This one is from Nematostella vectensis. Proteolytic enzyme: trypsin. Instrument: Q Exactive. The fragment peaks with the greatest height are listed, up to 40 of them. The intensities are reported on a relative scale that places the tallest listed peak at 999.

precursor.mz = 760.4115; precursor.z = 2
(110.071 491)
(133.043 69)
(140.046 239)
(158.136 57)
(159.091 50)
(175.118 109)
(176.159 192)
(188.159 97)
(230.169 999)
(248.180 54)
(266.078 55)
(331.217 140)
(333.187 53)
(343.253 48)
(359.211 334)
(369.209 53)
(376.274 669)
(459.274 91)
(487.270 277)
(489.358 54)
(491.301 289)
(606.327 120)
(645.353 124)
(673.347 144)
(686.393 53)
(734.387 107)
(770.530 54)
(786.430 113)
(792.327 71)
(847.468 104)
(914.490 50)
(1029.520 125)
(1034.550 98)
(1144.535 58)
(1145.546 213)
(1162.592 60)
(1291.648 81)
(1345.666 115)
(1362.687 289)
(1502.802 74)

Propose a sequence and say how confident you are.
(tmt)-EQWLQDDK(tmt)
Reliability: 99%

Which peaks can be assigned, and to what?
imm W (159.091), intact tag (230.169), a1 (331.217), b1 (359.211), y1 (376.274), a2 (459.274), b2 (487.270), y2 (491.301), y3 (606.327), a3 (645.353), b3 (673.347), y4 (734.387), b4 (786.430), y5 (847.468), b5 (914.490), b6 (1029.520), b7 (1144.535)

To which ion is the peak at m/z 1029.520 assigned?
m/z 1029.520 represents b6, namely the first 6 residues (EQWLQD), charge 1+.

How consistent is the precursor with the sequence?
Against the calculated m/z of 760.4115, the error is 0.0 ppm.

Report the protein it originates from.
protein-tyrosine-phosphatase (NEMVEDRAFT_v1g182236, A7RUW8), residues 94 to 101.

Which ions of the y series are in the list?
y1, y2, y3, y4 and y5.